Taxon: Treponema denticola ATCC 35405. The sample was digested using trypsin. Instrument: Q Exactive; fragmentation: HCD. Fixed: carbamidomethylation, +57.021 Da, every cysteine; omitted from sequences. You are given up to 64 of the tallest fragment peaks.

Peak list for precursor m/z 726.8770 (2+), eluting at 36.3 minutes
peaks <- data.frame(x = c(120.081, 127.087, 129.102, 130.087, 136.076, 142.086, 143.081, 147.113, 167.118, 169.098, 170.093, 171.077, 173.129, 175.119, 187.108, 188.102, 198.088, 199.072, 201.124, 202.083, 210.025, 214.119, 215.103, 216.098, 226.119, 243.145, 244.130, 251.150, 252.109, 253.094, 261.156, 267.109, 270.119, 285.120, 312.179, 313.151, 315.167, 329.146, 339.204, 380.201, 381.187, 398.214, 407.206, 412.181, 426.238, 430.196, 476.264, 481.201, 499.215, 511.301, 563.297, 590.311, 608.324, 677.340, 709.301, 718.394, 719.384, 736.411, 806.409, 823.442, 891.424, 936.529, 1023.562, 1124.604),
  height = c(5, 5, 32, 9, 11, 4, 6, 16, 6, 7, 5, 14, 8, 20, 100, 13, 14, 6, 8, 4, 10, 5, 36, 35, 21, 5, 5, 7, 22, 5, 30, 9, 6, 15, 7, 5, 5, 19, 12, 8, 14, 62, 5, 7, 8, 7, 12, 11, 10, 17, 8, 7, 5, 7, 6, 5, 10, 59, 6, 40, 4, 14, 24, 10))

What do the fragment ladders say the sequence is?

Converting the precursor at m/z 726.8770 (2+) to neutral mass gives 1451.739 Da.

y ladder, read from the C-terminal end, beginning with water plus a proton (19.018):
y1 147.113: +128.095 = K
y2 261.156: +114.043 = N
y3 398.214: +137.058 = H
y4 511.301: +113.087 = L/I
y6 736.411: +225.110 = a gap that could be P + Q
y7 823.442: +87.031 = S
y8 936.529: +113.087 = L/I
y9 1023.562: +87.033 = S
y10 1124.604: +101.042 = T
The whole peptide (MH+) lies 328.14 above the last y ion, matching a gap, left open

b ions read from the N-terminal end; the starting point is a proton (1.007):
b2 215.103: +214.096 = a gap that could be D + V
b3 329.146: +114.043 = N
b4 430.196: +101.050 = T

These singly charged ions give only part of the sequence: <gap 214.096>NTSLS<gap 225.110>LHNK. Read L as L or I.

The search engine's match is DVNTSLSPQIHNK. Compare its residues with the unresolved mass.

DV accounts for the 214.096 gap (calc. 214.095).
PQ accounts for the 225.110 gap (calc. 225.111).
Calculated mass 1451.737 Da; observed 1451.739 Da.

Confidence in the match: 99%
Peaks accounted for: y1-H2O at 129.102; y1-NH3 at 130.087; y1 at 147.113; internal SL-CO at 173.129; a2 at 187.108; internal NT-CO at 188.102; internal NT-H2O at 198.088; internal SL at 201.124; internal VN at 214.119; b2 at 215.103; internal NT at 216.098; internal PQ at 226.119; y2-H2O at 243.145; y2-NH3 at 244.130; internal IH at 251.150; internal HN at 252.109; y2 at 261.156; internal SPQ at 313.151; internal VNT at 315.167; b3 at 329.146; internal PQI at 339.204; y3-H2O at 380.201; y3-NH3 at 381.187; y3 at 398.214; b4-H2O at 412.181; internal LSPQ at 426.238; b4 at 430.196; internal PQIH at 476.264; b5-H2O at 499.215; y4 at 511.301; y6-NH3 at 719.384; y6 at 736.411; y7-NH3 at 806.409; y7 at 823.442; y8 at 936.529; y9 at 1023.562; y10 at 1124.604